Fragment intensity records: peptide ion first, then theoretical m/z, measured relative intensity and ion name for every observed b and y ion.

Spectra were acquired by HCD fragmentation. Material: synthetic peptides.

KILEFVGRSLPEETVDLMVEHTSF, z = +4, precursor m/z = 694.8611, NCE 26
1) 166.086;72 = y1
2) 253.118;11 = y2
3) 425.692;11 = y7^2
4) 482.234;6 = y8^2
5) 491.225;11 = y4
6) 500.280;6 = b13^3
7) 533.963;11 = b14^3
8) 572.348;22 = b10^2
9) 620.267;17 = y5
10) 685.396;28 = b12^2
11) 719.336;44 = y6
12) 749.917;44 = b13^2
13) 800.441;67 = b14^2
14) 808.426;11 = b21^3
15) 842.109;6 = b22^3
16) 849.975;11 = b15^2
17) 850.376;39 = y7
18) 871.119;28 = b23^3
19) 907.488;100 = b16^2
20) 963.460;11 = y8
21) 964.030;33 = b17^2
22) 1029.551;11 = b18^2
23) 1078.487;28 = y9

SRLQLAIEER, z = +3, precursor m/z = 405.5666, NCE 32
1) 175.119;31 = y1
2) 243.145;9 = b4^2
3) 244.140;12 = b2
4) 273.648;4 = y4^2
5) 299.687;3 = b5^2
6) 304.162;54 = y2
7) 357.224;14 = b3
8) 433.204;70 = y3
9) 485.283;100 = b4
10) 486.280;22 = y8^2
11) 546.288;99 = y4
12) 598.367;53 = b5
13) 617.325;49 = y5
14) 669.404;31 = b6
15) 730.409;8 = y6
16) 782.488;1 = b7

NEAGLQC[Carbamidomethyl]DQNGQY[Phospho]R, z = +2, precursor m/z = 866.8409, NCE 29
1) 244.093;100 = b2
2) 315.130;65 = b3
3) 372.151;60 = b4
4) 418.149;18 = y2
5) 485.235;21 = b5
6) 603.229;55 = y4
7) 709.780;16 = y11^2
8) 717.272;50 = y5
9) 745.298;45 = y12^2
10) 960.357;46 = y7
11) 1120.388;90 = y8
12) 1248.446;16 = y9
13) 1361.530;23 = y10
14) 1418.552;72 = y11

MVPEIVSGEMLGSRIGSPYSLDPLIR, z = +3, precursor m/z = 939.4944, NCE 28
1) 175.119;7 = y1
2) 231.116;12 = b2
3) 457.212;2 = b4
4) 498.340;100 = y4
5) 537.303;5 = y9^2
6) 570.296;5 = b5
7) 613.367;2 = y5
8) 669.364;2 = b6
9) 743.922;1 = y13^2
10) 787.438;4 = y14^2
11) 813.483;3 = y7
12) 815.949;15 = y15^2
13) 872.491;10 = y16^2
14) 938.011;11 = y17^2
15) 976.546;1 = y8
16) 1002.533;7 = y18^2
17) 1031.043;28 = y19^2
18) 1046.016;4 = b20^2
19) 1073.599;6 = y9
20) 1074.560;67 = y20^2
21) 1124.094;46 = y21^2
22) 1180.636;29 = y22^2
23) 1217.652;4 = y11
24) 1245.157;8 = y23^2
25) 1293.683;33 = y24^2
26) 1330.737;1 = y12

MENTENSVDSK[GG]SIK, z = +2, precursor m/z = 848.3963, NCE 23
1) 147.113;14 = y1
2) 260.197;13 = y2
3) 261.090;21 = b2
4) 347.229;35 = y3
5) 375.133;26 = b3
6) 476.181;21 = b4
7) 589.367;12 = y4
8) 605.224;33 = b5
9) 661.333;16 = y11^2
10) 676.399;31 = y5
11) 718.355;100 = y12^2
12) 719.266;14 = b6
13) 782.876;33 = y13^2
14) 806.299;17 = b7
15) 890.494;35 = y7
16) 977.526;65 = y8
17) 1020.394;20 = b9
18) 1091.569;96 = y9
19) 1220.612;52 = y10
20) 1321.659;23 = y11
21) 1349.564;14 = b11
22) 1435.702;20 = y12

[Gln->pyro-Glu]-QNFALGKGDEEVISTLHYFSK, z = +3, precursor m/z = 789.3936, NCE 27
1) 147.113;19 = y1
2) 226.082;3 = b2
3) 234.145;21 = y2
4) 341.171;6 = y5^2
5) 373.151;65 = b3
6) 381.213;18 = y3
7) 397.713;6 = y6^2
8) 444.188;97 = b4
9) 448.237;8 = y7^2
10) 491.753;28 = y8^2
11) 544.277;28 = y4
12) 548.295;33 = y9^2
13) 557.272;29 = b5
14) 586.765;12 = b11^2
15) 597.830;11 = y10^2
16) 614.293;9 = b6
17) 636.299;13 = b12^2
18) 662.351;3 = y11^2
19) 681.336;43 = y5
20) 692.841;7 = b13^2
21) 726.872;3 = y12^2
22) 736.357;7 = b14^2
23) 784.386;20 = y13^2
24) 794.420;22 = y6
25) 812.896;10 = y14^2
26) 876.944;3 = y15^2
27) 895.467;31 = y7
28) 905.455;25 = y16^2
29) 911.952;7 = b17^2
30) 914.437;8 = b9
31) 961.997;12 = y17^2
32) 982.499;100 = y8
33) 993.484;6 = b18^2
34) 997.515;4 = y18^2
35) 1043.479;15 = b10
36) 1095.583;42 = y9
37) 1172.522;48 = b11
38) 1194.652;5 = y10
39) 1271.590;28 = b12
40) 1384.674;3 = b13